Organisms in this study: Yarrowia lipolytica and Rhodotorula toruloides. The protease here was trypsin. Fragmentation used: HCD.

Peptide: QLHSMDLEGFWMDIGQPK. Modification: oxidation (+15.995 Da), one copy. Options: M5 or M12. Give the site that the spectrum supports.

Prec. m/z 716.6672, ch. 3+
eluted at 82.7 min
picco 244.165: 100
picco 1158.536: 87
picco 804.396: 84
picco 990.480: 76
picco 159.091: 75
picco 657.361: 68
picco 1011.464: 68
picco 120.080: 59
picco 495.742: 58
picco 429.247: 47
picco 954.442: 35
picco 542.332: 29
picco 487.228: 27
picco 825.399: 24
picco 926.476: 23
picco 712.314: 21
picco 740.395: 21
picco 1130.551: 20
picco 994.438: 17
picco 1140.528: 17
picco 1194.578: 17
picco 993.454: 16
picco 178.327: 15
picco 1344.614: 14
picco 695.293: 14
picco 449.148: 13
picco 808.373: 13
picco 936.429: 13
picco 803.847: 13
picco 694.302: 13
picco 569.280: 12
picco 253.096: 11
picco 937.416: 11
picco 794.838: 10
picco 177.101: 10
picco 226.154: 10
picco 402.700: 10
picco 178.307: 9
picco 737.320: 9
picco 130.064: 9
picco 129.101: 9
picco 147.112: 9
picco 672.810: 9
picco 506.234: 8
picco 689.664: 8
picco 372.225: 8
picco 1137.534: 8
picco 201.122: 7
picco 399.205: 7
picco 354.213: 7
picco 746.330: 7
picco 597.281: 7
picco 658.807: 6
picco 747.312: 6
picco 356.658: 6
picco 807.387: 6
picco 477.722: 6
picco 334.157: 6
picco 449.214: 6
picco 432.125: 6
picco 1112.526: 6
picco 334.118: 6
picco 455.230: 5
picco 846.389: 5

QLHSMDLEGFWM(+15.99)DIGQPK, with M12 as the site. Putting the modification on M12 matches y_7 at 804.396, y_8 at 990.480 and b_10 at 1158.536; putting it on M5 does not.

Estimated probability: 0.99
Peak identities: 120.080 = imm(F), 129.101 = y_1-18, 147.112 = y_1, 159.091 = imm(W), 226.154 = y_2-18, 244.165 = y_2, 334.157 = int(FW), 354.213 = y_3-18, 356.658 = b_6^2+, 372.225 = y_3, 402.700 = y_7^2+, 429.247 = y_4, 449.148 = int(WM(+15.99)D), 449.214 = b_4-17, 477.722 = b_8^2+, 487.228 = y_8-17^2+, 495.742 = y_8^2+, 506.234 = b_9^2+, 542.332 = y_5, 569.280 = y_9^2+, 597.281 = b_5, 657.361 = y_6, 672.810 = b_11^2+, 694.302 = b_6-18, 695.293 = b_6-17, 712.314 = b_6, 737.320 = b_12-18^2+, 740.395 = y_7-64, 746.330 = b_12^2+, 794.838 = b_13-18^2+, 803.847 = b_13^2+, 804.396 = y_7, 807.387 = b_7-18, 808.373 = b_7-17, 825.399 = b_7, 926.476 = y_8-64, 936.429 = b_8-18, 937.416 = b_8-17, 954.442 = b_8, 990.480 = y_8, 993.454 = b_9-18, 994.438 = b_9-17, 1011.464 = b_9, 1137.534 = y_9, 1140.528 = b_10-18, 1158.536 = b_10, 1194.578 = y_10, 1344.614 = b_11